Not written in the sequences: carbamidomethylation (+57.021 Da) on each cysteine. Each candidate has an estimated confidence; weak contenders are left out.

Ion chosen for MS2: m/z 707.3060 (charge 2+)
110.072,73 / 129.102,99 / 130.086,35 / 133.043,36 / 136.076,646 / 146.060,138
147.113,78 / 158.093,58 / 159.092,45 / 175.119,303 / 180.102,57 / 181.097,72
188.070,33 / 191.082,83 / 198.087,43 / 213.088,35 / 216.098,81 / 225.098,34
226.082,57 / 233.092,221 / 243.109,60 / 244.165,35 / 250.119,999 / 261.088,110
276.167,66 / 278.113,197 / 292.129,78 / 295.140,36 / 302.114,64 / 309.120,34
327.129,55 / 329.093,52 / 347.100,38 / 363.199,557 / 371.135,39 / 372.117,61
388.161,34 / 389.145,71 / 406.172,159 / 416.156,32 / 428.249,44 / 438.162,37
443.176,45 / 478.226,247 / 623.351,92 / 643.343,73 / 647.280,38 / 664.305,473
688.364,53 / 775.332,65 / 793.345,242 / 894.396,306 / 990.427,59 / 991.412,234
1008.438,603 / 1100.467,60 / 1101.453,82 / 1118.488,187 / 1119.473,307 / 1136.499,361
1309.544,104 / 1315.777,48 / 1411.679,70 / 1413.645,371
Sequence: NYQNTEWDSTR
Assignment confidence: firm, 99%
Modifications: none
Elemental formula: C59H84N18O23
Monoisotopic mass: 1412.5957 Da
Precursor error: +1.3 ppm
Explained intensity: 73%
Bond coverage: 9 of 10
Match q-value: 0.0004
Organism: Spodoptera frugiperda
What each peak is: 175.119 y1 +R; 276.167 y2 +T; 363.199 y3 +S; 478.226 y4 +D; 664.305 y5 +W; 793.345 y6 +E; 894.396 y7 +T; 1008.438 y8 +N; 1136.499 y9 +Q; 278.113 b2 +NY; 406.172 b3 +Q; 158.093 y1-NH3; 647.280 y5-NH3; 775.332 y6-H2O; 990.427 y8-H2O; 991.412 y8-NH3; 1118.488 y9-H2O; 1119.473 y9-NH3; 261.088 b2-NH3; 388.161 b3-H2O; 389.145 b3-NH3; 250.119 a2; 198.087 NT-H2O internal; 216.098 NT internal; 243.109 QN internal; 292.129 YQ internal; 302.114 WD internal; 136.076 imm Y; 159.092 imm W

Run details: Species listed for the study: Spodoptera frugiperda and Trichoplusia ni. Conditions of this sample: strain: Sf21; material: cells; extract: tryptic peptides, high pH reversed-phase prefractionated; method: MaxQuant Andromeda peak list, HCD FTMS. Enzyme used for proteolysis: trypsin. The peak lists were processed by MaxQuant, which moves fragments of known charge to their 1+ m/z.